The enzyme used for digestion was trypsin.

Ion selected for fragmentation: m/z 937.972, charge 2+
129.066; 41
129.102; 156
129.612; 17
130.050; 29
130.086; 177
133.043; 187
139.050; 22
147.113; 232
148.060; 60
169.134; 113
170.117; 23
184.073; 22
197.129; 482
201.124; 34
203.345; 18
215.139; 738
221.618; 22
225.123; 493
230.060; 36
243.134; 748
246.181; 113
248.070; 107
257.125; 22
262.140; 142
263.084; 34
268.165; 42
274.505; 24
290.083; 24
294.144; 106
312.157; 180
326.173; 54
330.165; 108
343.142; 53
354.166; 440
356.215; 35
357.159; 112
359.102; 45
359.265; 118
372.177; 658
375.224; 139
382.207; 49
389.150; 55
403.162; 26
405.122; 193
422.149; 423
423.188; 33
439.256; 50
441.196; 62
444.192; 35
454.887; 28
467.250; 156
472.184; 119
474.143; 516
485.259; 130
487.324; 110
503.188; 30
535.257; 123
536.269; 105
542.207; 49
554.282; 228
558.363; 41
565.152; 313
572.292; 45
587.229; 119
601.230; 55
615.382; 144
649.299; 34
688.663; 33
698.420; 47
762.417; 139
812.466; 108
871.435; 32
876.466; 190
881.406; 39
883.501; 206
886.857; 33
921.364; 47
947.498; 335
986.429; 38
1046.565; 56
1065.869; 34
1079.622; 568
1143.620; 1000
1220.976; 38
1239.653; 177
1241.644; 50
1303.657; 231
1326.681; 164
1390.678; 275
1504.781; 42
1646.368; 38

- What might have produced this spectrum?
  EIELSC[+57.0215]PVANM[+15.9949]GAQLVK
Chance of being right: 0.99

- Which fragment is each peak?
  129.07 internal GA; 129.10 y1-18; 130.09 y1-17; 133.04 imm(C(cam)); 147.11 y1; 169.13 internal PV-28; 197.13 internal PV; 201.12 internal LS; 215.14 a2; 225.12 b2-18; 230.06 internal SC[+57.0215]-18; 243.13 b2; 246.18 y2; 248.07 internal SC[+57.0215]; 257.13 internal GAQ; 268.17 internal PVA; 312.16 internal ELS-18; 330.17 internal ELS; 354.17 b3-18; 356.22 internal IEL; 357.16 internal C[+57.0215]PV; 359.27 y3; 372.18 b3; 382.21 internal PVAN; 444.19 internal SC[+57.0215]PV; 467.25 b4-18; 485.26 b4; 487.32 y4; 554.28 b5-18; 558.36 y5; 572.29 b5; 615.38 y6; 698.42 y7-64; 762.42 y7; 812.47 y8-64; 876.47 y8; 883.50 y9-64; 947.50 y9; 1046.57 y10; 1079.62 y11-64; 1143.62 y11; 1239.65 y12-64; 1303.66 y12; 1326.68 y13-64; 1390.68 y13

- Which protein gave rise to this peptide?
  Chaperonin GroEL (groEL, P42383, Helicobacter pylori), residues 58 to 74.

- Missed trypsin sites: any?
  No site was missed.

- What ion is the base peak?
  m/z 1143.620 represents y11, namely the last 11 residues (PVANMGAQLVK), charge 1+.

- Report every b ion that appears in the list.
  b2, b3, b4 and b5.